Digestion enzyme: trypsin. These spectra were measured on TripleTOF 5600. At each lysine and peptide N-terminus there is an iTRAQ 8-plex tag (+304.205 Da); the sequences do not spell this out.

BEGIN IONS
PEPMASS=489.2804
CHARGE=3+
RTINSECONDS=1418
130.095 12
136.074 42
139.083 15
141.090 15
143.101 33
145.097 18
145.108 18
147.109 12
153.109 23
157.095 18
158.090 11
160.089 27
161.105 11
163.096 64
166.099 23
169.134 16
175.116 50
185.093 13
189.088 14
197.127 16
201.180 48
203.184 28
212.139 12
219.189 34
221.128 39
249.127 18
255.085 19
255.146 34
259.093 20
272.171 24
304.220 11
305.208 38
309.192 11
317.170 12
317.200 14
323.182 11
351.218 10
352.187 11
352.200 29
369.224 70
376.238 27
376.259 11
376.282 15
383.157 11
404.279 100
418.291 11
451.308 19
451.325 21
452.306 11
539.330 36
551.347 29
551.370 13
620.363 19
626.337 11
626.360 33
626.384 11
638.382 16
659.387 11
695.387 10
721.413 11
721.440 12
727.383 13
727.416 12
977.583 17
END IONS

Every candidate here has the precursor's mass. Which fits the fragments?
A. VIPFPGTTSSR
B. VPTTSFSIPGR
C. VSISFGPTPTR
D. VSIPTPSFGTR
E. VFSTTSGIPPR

(E)
Tally of matched b and y ions: 2 for A, 2 for B, 2 for C, 2 for D and 9 for E.

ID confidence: high, 99%
Annotated peaks: [(158.090, "y1-NH3"), (175.116, "y1"), (255.146, "y2-NH3"), (272.171, "y2"), (352.200, "y3-NH3"), (369.224, "y3"), (376.282, "a1"), (404.279, "b1"), (539.330, "y5"), (551.347, "b2"), (620.363, "b3-H2O"), (626.360, "y6"), (638.382, "b3"), (721.413, "b4-H2O"), (727.416, "y7")]